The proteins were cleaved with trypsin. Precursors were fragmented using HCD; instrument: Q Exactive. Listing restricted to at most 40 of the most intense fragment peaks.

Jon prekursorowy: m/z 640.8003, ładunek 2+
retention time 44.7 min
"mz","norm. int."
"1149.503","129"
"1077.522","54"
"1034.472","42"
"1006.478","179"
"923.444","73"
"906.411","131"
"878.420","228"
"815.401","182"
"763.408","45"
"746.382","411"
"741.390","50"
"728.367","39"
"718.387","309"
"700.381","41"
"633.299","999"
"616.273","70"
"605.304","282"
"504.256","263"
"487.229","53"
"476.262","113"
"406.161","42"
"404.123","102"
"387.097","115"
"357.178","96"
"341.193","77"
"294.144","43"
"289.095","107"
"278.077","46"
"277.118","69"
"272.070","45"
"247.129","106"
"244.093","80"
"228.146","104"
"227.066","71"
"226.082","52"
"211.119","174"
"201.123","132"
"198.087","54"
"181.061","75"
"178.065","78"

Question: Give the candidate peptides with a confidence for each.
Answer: ARFEELC(cam)QDL (prob. 99%)

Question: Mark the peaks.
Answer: b2-17 (211.12), b2 (228.15), QD internal (244.09), y2 (247.13), FE internal (277.12), C(cam)Q internal (289.10), y3-18 (357.18), C(cam)QD internal (404.12), FEE internal (406.16), a4 (476.26), b4-17 (487.23), b4 (504.26), a5 (605.30), b5-17 (616.27), b5 (633.30), a6 (718.39), b6-18 (728.37), b6 (746.38), a7 (878.42), b7 (906.41), a8 (1006.48), b8 (1034.47), b9 (1149.50)

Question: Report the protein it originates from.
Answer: Heat shock 70 kDa protein (MMYC01_202034, A0A175WDC7), residues 288 to 297.

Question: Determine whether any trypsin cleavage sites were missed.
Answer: Cleavage was missed after R2, for a total of 1.

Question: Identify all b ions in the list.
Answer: b2, b4, b5, b6, b7, b8 and b9.